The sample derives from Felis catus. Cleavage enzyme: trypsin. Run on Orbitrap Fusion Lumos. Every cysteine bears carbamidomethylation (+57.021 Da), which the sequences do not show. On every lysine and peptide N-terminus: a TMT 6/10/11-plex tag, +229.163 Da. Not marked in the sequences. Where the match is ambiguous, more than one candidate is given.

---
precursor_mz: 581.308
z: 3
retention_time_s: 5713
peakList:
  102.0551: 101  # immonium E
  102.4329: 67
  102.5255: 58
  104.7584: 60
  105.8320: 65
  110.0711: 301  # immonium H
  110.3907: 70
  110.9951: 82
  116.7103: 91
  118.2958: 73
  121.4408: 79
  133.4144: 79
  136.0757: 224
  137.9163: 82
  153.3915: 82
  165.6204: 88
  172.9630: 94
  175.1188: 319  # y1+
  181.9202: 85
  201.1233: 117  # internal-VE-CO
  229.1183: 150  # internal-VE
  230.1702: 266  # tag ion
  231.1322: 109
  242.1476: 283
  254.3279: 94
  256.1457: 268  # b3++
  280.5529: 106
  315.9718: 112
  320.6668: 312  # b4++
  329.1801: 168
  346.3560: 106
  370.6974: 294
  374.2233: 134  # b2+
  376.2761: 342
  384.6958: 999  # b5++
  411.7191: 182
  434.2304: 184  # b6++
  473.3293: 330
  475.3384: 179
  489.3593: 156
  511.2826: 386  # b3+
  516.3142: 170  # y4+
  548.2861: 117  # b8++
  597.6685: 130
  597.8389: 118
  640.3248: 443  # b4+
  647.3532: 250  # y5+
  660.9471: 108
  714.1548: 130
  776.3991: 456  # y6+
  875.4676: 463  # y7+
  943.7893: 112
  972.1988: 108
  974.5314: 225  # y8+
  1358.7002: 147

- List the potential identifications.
  1) SGHEQVVEMLLDR - 99%

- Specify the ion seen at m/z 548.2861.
  Identity of m/z 548.2861: b8++ - the first 8 residues (SGHEQVVE), charge 2+.